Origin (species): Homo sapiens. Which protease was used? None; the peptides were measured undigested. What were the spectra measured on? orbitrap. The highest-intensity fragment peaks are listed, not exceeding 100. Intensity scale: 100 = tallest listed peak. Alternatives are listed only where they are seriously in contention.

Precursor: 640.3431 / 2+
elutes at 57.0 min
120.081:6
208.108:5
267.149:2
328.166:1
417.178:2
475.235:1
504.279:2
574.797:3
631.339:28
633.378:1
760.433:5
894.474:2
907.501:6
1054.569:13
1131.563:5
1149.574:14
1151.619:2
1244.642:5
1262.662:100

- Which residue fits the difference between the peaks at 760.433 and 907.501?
  Delta = 147.068; match: phenylalanine (F) (residue mass 147.068).

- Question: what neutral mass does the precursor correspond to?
  1278.672 Da = 2 × (m/z − 1.00728).

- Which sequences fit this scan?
  QPFFQKRSEL (firm)

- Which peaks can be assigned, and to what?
  immonium F 120.08
b2-H2O 208.11
y4 504.28
b9++ 574.80
parent-H2O++ 631.34
y6 760.43
y7 907.50
y8 1054.57
b9-NH3 1131.56
y9 1151.62

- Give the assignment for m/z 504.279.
  The ion at m/z 504.279 is y4, corresponding to the last 4 residues (RSEL), charge 1+.

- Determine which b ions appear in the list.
  b9.